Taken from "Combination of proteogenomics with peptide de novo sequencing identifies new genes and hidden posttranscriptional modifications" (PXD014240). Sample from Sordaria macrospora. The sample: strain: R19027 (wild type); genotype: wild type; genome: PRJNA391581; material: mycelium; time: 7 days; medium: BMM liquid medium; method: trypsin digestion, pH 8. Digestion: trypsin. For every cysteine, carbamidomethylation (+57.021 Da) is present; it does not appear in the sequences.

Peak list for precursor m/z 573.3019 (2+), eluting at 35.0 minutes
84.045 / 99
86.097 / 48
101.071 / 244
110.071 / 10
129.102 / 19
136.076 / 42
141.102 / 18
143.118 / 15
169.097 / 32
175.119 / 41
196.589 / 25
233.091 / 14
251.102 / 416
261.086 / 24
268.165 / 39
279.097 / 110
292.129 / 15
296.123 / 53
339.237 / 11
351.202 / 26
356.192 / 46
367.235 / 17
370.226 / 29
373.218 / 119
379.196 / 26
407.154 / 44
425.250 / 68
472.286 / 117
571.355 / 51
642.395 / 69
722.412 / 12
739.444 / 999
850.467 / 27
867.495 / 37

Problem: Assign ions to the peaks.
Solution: 175.119: y1+ | 373.218: y3+ | 472.286: y4+ | 571.355: y5+ | 642.395: y6+ | 739.444: y7+ | 370.226: y7++ | 867.495: y8+ | 279.097: b2+ | 407.154: b3+ | 356.192: y3-NH3+ | 722.412: y7-NH3+ | 425.250: y8-H2O++ | 261.086: b2-H2O+ | 251.102: a2+ | 141.102: int PA-CO | 169.097: int PA | 268.165: int PAV | 292.129: int YQ | 367.235: int PAVV | 84.045: immonium Q-NH3 | 101.071: immonium Q | 136.076: immonium Y

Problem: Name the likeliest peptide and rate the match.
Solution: DYQPAVVPTR
ID confidence: 0.99

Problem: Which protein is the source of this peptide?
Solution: Uncharacterized protein (SMACR_00073, A0A8S8ZF66), residues 148 to 157.

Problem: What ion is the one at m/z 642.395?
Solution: The identity of the m/z 642.395 peak is y6+: the last 6 residues (AVVPTR), charge 1+.

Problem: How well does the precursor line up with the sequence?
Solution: Using the theoretical m/z of 573.3011, one obtains an error of +1.4 ppm.

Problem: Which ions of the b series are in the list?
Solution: b2 and b3.